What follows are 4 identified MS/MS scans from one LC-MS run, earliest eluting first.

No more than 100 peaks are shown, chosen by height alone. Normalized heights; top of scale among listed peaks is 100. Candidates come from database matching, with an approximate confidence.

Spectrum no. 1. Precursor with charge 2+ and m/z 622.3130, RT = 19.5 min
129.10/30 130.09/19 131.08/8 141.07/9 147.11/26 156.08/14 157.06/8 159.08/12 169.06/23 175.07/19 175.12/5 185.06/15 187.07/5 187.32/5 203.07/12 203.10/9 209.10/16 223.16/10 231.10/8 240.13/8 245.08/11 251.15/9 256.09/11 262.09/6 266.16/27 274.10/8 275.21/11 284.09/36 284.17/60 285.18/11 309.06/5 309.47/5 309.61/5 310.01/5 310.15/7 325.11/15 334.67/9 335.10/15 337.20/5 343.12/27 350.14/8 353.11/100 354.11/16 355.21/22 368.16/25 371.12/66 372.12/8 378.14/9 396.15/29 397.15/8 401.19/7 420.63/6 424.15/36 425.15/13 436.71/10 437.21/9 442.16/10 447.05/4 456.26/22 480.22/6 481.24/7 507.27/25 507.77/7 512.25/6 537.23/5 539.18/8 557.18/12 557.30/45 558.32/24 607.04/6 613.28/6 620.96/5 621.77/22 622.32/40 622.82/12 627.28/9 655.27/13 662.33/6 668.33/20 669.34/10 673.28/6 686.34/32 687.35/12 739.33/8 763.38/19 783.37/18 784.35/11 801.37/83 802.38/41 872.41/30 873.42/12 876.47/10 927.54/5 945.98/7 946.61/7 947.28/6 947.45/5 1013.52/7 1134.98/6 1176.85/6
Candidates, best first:
1. TEHLTEEEKK (prob. 90%)
PTMs: none | Error: +1.8 ppm | Explained intensity: 14% | Cleavages seen: 6 of 9 | Organism: Homo sapiens | Stretches of unproven order: T1-E2
What each peak is: 129.10 is y1-H2O, 130.09 is y1-NH3, 147.11 is y1, 203.10 is a2, 231.10 is b2, 275.21 is y2, 350.14 is b3-H2O, 368.16 is b3, 481.24 is b4, 507.27 is y8²⁺, 507.77 is y8²⁺ iso1, 662.33 is y5, 763.38 is y6, 876.47 is y7, 1013.52 is y8

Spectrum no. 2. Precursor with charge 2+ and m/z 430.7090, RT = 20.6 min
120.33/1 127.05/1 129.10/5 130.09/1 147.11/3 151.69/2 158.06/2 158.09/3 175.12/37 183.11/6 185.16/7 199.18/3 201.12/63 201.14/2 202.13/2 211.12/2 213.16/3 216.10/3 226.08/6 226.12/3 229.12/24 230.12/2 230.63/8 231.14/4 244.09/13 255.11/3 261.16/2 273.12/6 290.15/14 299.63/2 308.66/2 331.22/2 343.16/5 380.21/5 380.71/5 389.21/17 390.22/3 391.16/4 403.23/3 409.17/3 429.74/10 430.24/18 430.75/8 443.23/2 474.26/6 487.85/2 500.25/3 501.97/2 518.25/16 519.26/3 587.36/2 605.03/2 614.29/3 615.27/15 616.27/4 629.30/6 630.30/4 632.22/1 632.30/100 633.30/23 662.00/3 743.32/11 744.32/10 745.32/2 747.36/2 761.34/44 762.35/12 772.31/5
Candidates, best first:
1. VENEVDR (prob. 99%)
PTMs: none | Error: -0.1 ppm | Explained intensity: 72% | Cleavages seen: 6 of 6 | Organism: Homo sapiens | Stretches of unproven order: none
What each peak is: 158.09 is y1-NH3, 175.12 is y1, 201.12 is a2, 202.13 is a2 iso1, 216.10 is int(EN-CO), 226.08 is int(EN-H2O), 229.12 is b2, 230.12 is b2 iso1, 244.09 is int(EN), 273.12 is y2-NH3, 290.15 is y2, 343.16 is b3, 389.21 is y3, 390.22 is y3 iso1, 500.25 is y4-H2O, 518.25 is y4, 614.29 is y5-H2O, 615.27 is y5-NH3, 616.27 is y5-NH3 iso1, 632.30 is y5, 633.30 is y5 iso1, 743.32 is y6-H2O, 761.34 is y6, 762.35 is y6 iso1

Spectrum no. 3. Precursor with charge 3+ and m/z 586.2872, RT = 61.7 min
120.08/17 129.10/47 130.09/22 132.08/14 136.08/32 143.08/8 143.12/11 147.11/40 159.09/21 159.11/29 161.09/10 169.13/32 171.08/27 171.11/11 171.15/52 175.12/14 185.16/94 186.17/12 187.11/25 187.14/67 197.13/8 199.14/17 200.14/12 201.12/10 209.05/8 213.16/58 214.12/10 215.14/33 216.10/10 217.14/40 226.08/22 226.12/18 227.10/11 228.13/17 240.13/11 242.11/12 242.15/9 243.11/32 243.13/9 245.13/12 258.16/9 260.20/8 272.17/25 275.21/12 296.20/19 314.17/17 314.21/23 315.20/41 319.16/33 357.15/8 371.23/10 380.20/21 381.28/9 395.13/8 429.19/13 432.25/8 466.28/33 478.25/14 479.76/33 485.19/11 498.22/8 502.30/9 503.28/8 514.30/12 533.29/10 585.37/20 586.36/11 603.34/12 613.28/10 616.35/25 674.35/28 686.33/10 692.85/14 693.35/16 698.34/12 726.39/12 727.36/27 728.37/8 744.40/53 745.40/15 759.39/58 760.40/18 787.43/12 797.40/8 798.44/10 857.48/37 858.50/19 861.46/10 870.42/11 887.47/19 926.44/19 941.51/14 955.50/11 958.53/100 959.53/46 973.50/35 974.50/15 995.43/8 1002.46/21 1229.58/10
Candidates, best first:
1. NQWVNLNEPEEEKK (prob. 90%)
PTMs: none | Error: -1.7 ppm | Explained intensity: 16% | Cleavages seen: 8 of 13 | Organism: Homo sapiens | Stretches of unproven order: N1-Q2, N5-L6, N7-E8, P9-E10
What each peak is: 129.10 is y1-H2O, 130.09 is y1-NH3, 147.11 is y1, 159.09 is imm W, 226.08 is b2-NH3, 243.11 is b2, 275.21 is y2, 380.20 is y6²⁺, 429.19 is b3, 533.29 is y4, 759.39 is y6, 870.42 is y7-H2O, 1002.46 is y8, 1229.58 is y10

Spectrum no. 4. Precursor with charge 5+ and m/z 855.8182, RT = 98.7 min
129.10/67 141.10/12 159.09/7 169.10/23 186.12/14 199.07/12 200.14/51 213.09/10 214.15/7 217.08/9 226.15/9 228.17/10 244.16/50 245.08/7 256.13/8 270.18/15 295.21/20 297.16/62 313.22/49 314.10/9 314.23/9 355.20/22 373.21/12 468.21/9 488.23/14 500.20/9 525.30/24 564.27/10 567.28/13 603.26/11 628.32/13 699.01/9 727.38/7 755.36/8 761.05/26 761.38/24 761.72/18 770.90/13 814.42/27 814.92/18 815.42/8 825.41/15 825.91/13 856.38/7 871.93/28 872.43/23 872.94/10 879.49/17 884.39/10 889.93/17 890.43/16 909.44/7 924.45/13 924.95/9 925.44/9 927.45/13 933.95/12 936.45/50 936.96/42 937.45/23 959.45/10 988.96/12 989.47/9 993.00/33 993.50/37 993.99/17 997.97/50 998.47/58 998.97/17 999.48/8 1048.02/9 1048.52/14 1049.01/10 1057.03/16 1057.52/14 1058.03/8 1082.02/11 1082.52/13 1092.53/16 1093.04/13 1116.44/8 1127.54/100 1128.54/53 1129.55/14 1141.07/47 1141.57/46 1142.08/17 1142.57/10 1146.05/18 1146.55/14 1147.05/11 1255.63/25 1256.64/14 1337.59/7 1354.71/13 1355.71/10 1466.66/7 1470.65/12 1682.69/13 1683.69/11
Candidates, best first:
1. AKIPDPSAVKPEDWDESEPAQIEDSSVVKPAGWLDDEPK (prob. 99%)
PTMs: none | Error: +0.1 ppm | Explained intensity: 89% | Cleavages seen: 24 of 38 | Organism: Homo sapiens | Stretches of unproven order: A1-K2, P4-D5, P6-S7, A8-V9, K10-D15, S17-E18, P30-A31, G32-L34, P38-K39
What each peak is: 129.10 is y1-H2O, 141.10 is int(PA-CO), 159.09 is imm W, 169.10 is int(PA), 199.07 is int(ES-H2O), 200.14 is b2, 213.09 is int(PD), 217.08 is int(ES), 226.15 is y2-H2O, 228.17 is int(VK), 244.16 is y2, 245.08 is int(ED), 256.13 is int(PSA), 295.21 is b3-H2O, 297.16 is int(PAQ), 313.22 is b3, 314.23 is b3 iso1, 355.20 is b7²⁺, 373.21 is y3, 468.21 is int(PDPSA), 488.23 is y4, 525.30 is b5, 564.27 is y10²⁺, 567.28 is int(PDPSAV), 603.26 is y5, 628.32 is y11²⁺, 727.38 is y13²⁺, 761.05 is y21³⁺, 761.38 is y21³⁺ iso1, 761.72 is y21³⁺ iso2, 770.90 is y14²⁺, 814.42 is y15²⁺, 814.92 is y15²⁺ iso1, 815.42 is y15²⁺ iso2, 825.41 is b15²⁺, 825.91 is b15²⁺ iso1, 871.93 is y16²⁺, 872.43 is y16²⁺ iso1, 872.94 is y16²⁺ iso2, 879.49 is b9, 889.93 is b16²⁺, 890.43 is b16²⁺ iso1, 924.45 is b17-H2O²⁺, 924.95 is b17-H2O²⁺ iso1, 927.45 is y17-H2O²⁺, 936.45 is y17²⁺, 936.96 is y17²⁺ iso1, 937.45 is y17²⁺ iso2, 959.45 is y8, 988.96 is b18-H2O²⁺, 989.47 is b18-H2O²⁺ iso1, 993.00 is y18²⁺, 993.50 is y18²⁺ iso1, 993.99 is y18²⁺ iso2, 997.97 is b18²⁺, 998.47 is b18²⁺ iso1, 998.97 is b18²⁺ iso2, 999.48 is b18²⁺ iso3, 1048.02 is y19-H2O²⁺, 1048.52 is y19-NH3²⁺, 1049.01 is y19-NH3²⁺ iso1, 1057.03 is y19²⁺, 1082.02 is b20²⁺, 1082.52 is b20²⁺ iso1, 1092.53 is y20²⁺, 1093.04 is y20²⁺ iso1, 1127.54 is y10, 1128.54 is y10 iso1, 1141.07 is y21²⁺, 1141.57 is y21²⁺ iso1, 1142.08 is y21²⁺ iso2, 1142.57 is y21²⁺ iso3, 1146.05 is b21²⁺, 1146.55 is b21²⁺ iso1, 1147.05 is b21²⁺ iso2, 1255.63 is y11, 1256.64 is y11 iso1, 1354.71 is y12, 1355.71 is y12 iso1

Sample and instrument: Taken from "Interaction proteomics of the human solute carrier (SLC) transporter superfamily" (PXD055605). Species of origin: Homo sapiens. Recorded for this sample: strain: HEK 293 Jump In T-REx; material: cells; genotype: overexpression of strep-HA-tagged SLC15A3; treatment: doxycycline induction; dose: 1 µg/mL doxycycline; time: 24 h induction; medium: high-glucose DMEM with 10% FBS; extract: StrepTactin affinity purification. Digestion enzyme: trypsin. The instrument was Q Exactive, and the fragmentation method was HCD.